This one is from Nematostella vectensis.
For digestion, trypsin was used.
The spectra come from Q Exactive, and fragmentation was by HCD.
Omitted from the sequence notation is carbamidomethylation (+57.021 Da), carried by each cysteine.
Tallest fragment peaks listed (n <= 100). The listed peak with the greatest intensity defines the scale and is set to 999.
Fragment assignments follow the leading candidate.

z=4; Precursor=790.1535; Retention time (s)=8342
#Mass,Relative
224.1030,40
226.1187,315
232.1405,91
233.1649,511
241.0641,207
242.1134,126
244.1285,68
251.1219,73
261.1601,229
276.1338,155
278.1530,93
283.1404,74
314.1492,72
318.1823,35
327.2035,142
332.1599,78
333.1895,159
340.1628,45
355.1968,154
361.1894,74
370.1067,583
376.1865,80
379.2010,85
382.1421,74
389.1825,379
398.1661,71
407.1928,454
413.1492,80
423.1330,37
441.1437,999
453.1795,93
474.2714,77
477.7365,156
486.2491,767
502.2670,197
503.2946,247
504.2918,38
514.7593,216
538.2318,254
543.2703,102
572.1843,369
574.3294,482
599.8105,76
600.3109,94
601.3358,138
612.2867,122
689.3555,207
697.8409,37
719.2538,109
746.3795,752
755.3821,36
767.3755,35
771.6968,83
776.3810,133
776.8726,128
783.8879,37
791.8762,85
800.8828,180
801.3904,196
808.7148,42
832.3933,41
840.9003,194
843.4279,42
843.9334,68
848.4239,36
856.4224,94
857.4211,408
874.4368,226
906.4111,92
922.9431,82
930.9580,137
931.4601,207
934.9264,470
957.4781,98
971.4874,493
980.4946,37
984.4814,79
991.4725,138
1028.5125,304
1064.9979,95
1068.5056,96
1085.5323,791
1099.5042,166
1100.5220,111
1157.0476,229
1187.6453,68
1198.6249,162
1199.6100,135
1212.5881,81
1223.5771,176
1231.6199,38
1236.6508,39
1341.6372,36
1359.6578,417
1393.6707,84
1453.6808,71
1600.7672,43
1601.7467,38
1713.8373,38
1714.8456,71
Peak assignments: [(232.1405, "y_2 +GR"), (333.1895, "y_3 +T"), (503.2946, "y_5 +GL"), (574.3294, "y_6 +A"), (689.3555, "y_7 +D"), (746.3795, "y_8 +G"), (874.4368, "y_9 +Q"), (971.4874, "y_10 +P"), (486.2491, "y_10 2+"), (1028.5125, "y_11 +G"), (514.7593, "y_11 2+"), (1085.5323, "y_12 +G"), (543.2703, "y_12 2+"), (1198.6249, "y_13 +I"), (599.8105, "y_13 2+"), (261.1601, "b_2 +FL"), (376.1865, "b_3 +D"), (1359.6578, "b_11"), (1600.7672, "b_14 +PSG"), (800.8828, "b_14 2+"), (1713.8373, "b_15 +L"), (857.4211, "b_15 2+"), (930.9580, "b_16 2+ +F"), (980.4946, "b_17 2+ +V"), (856.4224, "y_9-H2O"), (477.7365, "y_10-NH3 2+"), (1068.5056, "y_12-NH3"), (1341.6372, "b_11-H2O"), (791.8762, "b_14-H2O 2+"), (848.4239, "b_15-H2O 2+"), (233.1649, "a_2"), (224.1030, "int. PSG-H2O"), (226.1187, "int. QP"), (242.1134, "int. PSG"), (283.1404, "int. GPQ"), (318.1823, "int. GLF"), (327.2035, "int. VIGG"), (340.1628, "int. GGPQ"), (355.1968, "int. PSGL"), (398.1661, "int. PQGD"), (502.2670, "int. PSGLF"), (601.3358, "int. PSGLFV"), (600.3109, "y_13 2+ isotope"), (801.3904, "b_14 2+ isotope"), (931.4601, "b_16 2+ isotope"), (1714.8456, "b_15 isotope")]
Assignment: FLDEDTIFHLQPSGLFVIGGPQGDAGLTGR, firm
PTMs: none | Monoisotopic mass: 3156.5880 Da | Precursor mass error: -1.0 ppm | Taxon: Nematostella vectensis | Precursor neutral mass: 3156.585 Da